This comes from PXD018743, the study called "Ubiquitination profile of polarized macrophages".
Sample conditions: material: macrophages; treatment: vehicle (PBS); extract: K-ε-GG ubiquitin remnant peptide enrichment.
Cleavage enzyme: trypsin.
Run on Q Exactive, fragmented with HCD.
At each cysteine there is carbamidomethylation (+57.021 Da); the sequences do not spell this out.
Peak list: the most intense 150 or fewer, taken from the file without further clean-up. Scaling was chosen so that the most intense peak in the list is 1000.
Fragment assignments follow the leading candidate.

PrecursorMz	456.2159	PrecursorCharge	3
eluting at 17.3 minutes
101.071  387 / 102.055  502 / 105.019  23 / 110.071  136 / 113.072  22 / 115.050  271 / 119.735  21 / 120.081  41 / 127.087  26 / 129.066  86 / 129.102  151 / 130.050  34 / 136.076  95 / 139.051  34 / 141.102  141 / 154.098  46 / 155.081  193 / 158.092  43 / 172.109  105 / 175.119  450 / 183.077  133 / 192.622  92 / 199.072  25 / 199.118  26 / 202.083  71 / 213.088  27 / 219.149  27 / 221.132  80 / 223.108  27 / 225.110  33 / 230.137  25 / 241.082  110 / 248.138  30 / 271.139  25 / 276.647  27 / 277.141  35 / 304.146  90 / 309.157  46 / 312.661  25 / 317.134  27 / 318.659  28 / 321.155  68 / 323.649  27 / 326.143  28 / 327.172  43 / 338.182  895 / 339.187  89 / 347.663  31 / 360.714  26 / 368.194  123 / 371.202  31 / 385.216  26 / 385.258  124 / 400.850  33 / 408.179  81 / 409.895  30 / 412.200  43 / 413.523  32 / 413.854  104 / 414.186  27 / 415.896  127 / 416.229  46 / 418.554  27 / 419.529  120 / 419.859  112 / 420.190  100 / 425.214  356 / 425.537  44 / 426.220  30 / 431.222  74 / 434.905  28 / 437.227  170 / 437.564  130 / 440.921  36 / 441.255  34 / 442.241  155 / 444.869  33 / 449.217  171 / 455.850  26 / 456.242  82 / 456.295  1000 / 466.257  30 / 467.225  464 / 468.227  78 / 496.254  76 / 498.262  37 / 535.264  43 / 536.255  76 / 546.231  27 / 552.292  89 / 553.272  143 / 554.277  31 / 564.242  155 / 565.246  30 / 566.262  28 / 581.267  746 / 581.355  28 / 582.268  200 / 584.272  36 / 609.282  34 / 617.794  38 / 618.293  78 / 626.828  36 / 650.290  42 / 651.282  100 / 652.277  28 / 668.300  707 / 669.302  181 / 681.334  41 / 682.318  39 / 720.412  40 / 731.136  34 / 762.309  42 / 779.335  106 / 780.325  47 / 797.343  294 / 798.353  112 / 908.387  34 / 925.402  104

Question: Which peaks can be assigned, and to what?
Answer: 175.119 (y(1)); 338.182 (y(2)); 467.225 (y(3)); 581.267 (y(4)); 668.300 (y(5)); 797.343 (y(6)); 925.402 (y(7)); 584.272 (y(8)(2+)); 442.241 (b(3)); 158.092 (y(1)-17); 321.155 (y(2)-17); 449.217 (y(3)-18); 225.110 (y(3)-18(2+)); 564.242 (y(4)-17); 650.290 (y(5)-18); 326.143 (y(5)-17(2+)); 779.335 (y(6)-18); 183.077 (b(2)-17); 425.214 (b(3)-17); 552.292 (b(4)-18); 553.272 (b(4)-17); 276.647 (b(4)-18(2+)); 277.141 (b(4)-17(2+)); 681.334 (b(5)-18); 682.318 (b(5)-17); 101.071 (a(1)); 172.109 (a(2)); 202.083 (int(SN)); 371.202 (int(K[+114.0429]Q)); 102.055 (imm. E); 136.076 (imm. Y); 339.187 (y(2)+i); 426.220 (b(3)-17+i); 468.227 (y(3)+i); 554.277 (b(4)-17+i); 565.246 (y(4)-17+i); 582.268 (y(4)+i); 669.302 (y(5)+i); 798.353 (y(6)+i)

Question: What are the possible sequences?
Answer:
  QAK[+114.0429]QESNEYR (confidence 99%)

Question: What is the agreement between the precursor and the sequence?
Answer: That is an error of -1.0 ppm, since the calculated m/z is 456.2164.

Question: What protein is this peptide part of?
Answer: Vimentin (Vim, P20152), residues 311 to 320.